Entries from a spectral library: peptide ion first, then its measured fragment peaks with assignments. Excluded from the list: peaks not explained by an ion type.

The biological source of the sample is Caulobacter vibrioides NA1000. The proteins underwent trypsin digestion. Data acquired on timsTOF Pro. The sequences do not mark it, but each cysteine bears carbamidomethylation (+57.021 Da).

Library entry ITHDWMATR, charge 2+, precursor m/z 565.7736
[215.137,9%] = b_2
[334.188,4%] = b_3-H2O
[347.201,26%] = y_3
[352.197,5%] = b_3
[439.171,4%] = int HDW
[449.210,3%] = b_4-H2O
[449.698,4%] = y_7-H2O++
[467.224,9%] = b_4
[478.242,18%] = y_4
[664.321,55%] = y_5
[779.348,57%] = y_6
[916.407,100%] = y_7
[1017.456,50%] = y_8
[1130.543,93%] = parent
ID confidence: near certain

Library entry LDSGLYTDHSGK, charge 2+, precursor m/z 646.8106
[229.121,9%] = b_2
[291.169,12%] = y_3
[298.137,11%] = b_3-H2O
[355.163,17%] = b_4-H2O
[373.169,8%] = b_4
[404.185,5%] = y_7++
[410.216,5%] = y_4-H2O
[428.225,26%] = y_4
[451.717,5%] = y_8-H2O++
[458.264,9%] = a_5
[468.242,9%] = b_5-H2O
[486.257,14%] = b_5
[489.237,9%] = y_9++
[523.752,5%] = y_10-H2O++
[525.246,6%] = y_5-H2O
[526.226,5%] = y_5-NH3
[543.252,36%] = y_5
[581.270,22%] = y_11-H2O++
[590.273,9%] = y_11++
[626.289,6%] = y_6-H2O
[637.804,11%] = parent-H2O++
[644.295,72%] = y_6
[649.319,8%] = b_6
[789.344,9%] = y_7-H2O
[807.364,100%] = y_7
[902.438,5%] = y_8-H2O
[920.443,7%] = y_8
[977.466,27%] = y_9
[1064.501,64%] = y_10
[1179.529,24%] = y_11
ID confidence: near certain

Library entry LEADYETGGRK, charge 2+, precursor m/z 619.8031
[243.132,12%] = b_2
[405.708,3%] = y_7++
[417.263,2%] = y_4
[429.199,3%] = b_4
[463.223,3%] = y_8++
[479.175,4%] = int EADY
[501.275,3%] = y_5-NH3
[518.303,35%] = y_5
[611.289,4%] = parent-NH3++
[629.345,3%] = y_6-H2O
[647.348,25%] = y_6
[810.411,23%] = y_7
[925.430,13%] = y_8
[996.475,82%] = y_9
[1125.526,23%] = y_10
[1238.599,100%] = parent
ID confidence: near certain